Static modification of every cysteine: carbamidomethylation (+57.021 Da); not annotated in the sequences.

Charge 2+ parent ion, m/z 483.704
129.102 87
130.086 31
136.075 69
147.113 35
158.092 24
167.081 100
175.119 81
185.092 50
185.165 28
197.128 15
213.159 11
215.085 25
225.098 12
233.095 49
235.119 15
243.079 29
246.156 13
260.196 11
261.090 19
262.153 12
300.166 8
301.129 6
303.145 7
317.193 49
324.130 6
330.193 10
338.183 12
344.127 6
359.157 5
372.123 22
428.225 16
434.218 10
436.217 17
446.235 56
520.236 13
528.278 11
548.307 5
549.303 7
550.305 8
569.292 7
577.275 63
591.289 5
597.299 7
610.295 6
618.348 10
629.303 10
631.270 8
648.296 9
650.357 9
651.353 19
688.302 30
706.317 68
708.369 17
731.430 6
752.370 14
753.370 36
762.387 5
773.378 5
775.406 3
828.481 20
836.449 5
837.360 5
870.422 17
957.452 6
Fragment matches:
ion	m/z
y1-NH3+	158.092
y1+	175.119
a2+	233.095
b2-H2O+	243.079
y2+	246.156
b2+	261.090
y3-NH3+	300.166
y3+	317.193
b3-H2O+	372.123
y4-H2O+	428.225
y4+	446.235
y5+	577.275
y6-H2O+	688.302
y6+	706.317
y7+	837.360
Likeliest peptide: EMEMEAAR
Probability correct: 0.99
Alternatives: n/a
Theoretical neutral mass: 965.3947 Da
Explained intensity: 39%

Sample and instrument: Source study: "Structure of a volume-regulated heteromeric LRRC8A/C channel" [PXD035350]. Organisms in this study: Homo sapiens and Mus musculus. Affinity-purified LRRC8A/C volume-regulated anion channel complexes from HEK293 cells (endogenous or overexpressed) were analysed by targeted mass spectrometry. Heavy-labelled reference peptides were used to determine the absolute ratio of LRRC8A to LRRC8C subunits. Proteolysis was carried out with trypsin. The instrument used was Orbitrap Exploris 480.